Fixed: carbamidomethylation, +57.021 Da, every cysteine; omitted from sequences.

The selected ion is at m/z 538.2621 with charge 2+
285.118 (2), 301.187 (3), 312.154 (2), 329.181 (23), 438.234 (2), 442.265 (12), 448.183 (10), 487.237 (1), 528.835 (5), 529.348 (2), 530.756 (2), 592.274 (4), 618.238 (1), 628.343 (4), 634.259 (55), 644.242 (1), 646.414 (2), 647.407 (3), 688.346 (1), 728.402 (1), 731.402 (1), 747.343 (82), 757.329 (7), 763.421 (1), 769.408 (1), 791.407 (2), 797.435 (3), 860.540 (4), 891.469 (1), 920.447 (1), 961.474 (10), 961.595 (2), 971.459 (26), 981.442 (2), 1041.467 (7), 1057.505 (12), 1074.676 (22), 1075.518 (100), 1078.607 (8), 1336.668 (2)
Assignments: 1075.518 prec, 747.343 y5, 634.259 y4, 329.181 b2, 442.265 b3, 448.183 y3, 961.474 y6, 628.343 b4, 592.274 internal IWYE, 301.187 a2, 312.154 b2-NH3, 791.407 b5, 285.118 y2, 920.447 b6
Call: NK(+86.04)IWYEH
Estimated probability: 90%
Error: -3.5 ppm | Bonds covered: 6 of 6 | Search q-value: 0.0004 | Species: Mus musculus | Neutral mass: 1074.510 Da | Residues whose order the peaks leave open: none

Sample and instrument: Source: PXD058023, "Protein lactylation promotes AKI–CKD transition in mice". Sample species: Mus musculus. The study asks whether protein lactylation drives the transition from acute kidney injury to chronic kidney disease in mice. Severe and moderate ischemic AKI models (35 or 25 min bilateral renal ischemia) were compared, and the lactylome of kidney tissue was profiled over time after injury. Sample details: material: kidney. Protease: trypsin. Data were collected on timsTOF Pro. Where isotope peaks gave a fragment's charge, it was converted to its singly charged m/z.